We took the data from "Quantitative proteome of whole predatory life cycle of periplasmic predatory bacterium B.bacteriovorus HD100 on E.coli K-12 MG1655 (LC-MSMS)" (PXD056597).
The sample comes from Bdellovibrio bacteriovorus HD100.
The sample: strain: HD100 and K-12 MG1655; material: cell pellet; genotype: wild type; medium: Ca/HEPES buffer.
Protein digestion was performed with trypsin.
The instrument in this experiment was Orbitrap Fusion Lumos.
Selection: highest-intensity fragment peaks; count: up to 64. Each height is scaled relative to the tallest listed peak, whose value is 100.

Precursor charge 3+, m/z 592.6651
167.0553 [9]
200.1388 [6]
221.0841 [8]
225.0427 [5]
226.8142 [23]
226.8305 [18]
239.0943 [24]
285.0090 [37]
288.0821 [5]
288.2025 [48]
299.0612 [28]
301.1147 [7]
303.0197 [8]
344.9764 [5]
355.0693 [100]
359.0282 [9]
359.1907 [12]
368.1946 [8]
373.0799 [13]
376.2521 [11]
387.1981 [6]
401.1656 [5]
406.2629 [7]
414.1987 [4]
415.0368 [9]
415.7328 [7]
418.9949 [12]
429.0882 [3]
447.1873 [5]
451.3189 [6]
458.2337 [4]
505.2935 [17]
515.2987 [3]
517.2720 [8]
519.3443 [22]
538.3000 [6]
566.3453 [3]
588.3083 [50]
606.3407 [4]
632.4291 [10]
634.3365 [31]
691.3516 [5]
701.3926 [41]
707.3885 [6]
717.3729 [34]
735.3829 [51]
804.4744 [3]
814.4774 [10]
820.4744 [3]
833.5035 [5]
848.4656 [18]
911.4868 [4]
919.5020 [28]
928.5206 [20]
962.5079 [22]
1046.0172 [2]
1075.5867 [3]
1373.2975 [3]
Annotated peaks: 288.2025 y2; 517.2720 y4; 588.3083 y5; 701.3926 y6; 814.4774 y7; 928.5206 y8; 376.2521 b1; 505.2935 b2; 634.3365 b3; 735.3829 b4; 848.4656 b5; 962.5079 b6; 1075.5867 b7; 911.4868 y8-NH3; 717.3729 b4-H2O; 606.3407 a3; 707.3885 a4; 820.4744 a5; 301.1147 internal AND; 414.1987 internal IAND
Match: (tmtpro)-AEETLNLIANDIR
Confidence: 0.80
Runners-up: (tmtpro)-AEETLNLIANDLR (0.15)
The I/L forms fit the peaks equally well.
Precursor neutral mass: 1774.973 Da